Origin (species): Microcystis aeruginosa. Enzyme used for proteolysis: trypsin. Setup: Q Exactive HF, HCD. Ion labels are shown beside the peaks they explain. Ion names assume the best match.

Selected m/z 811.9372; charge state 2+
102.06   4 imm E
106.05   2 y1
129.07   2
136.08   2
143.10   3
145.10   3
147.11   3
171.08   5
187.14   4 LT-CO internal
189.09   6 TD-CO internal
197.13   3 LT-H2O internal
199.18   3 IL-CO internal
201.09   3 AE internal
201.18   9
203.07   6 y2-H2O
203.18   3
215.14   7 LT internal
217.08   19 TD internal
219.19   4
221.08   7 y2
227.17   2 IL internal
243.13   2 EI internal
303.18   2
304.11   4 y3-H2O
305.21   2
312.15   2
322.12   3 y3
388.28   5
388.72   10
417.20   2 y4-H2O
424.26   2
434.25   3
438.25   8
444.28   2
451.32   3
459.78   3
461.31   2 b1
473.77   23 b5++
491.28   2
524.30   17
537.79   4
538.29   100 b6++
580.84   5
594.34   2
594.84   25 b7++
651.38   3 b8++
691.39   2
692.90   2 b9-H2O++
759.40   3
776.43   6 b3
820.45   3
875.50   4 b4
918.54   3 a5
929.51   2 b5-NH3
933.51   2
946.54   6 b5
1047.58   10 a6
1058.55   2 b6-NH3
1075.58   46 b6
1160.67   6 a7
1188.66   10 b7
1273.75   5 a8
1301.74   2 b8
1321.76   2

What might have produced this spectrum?
(itraq8)-RWEVAEILTDS
Confidence: secure

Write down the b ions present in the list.
b1, b3, b4, b5, b6, b7 and b8.

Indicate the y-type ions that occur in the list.
y1, y2 and y3.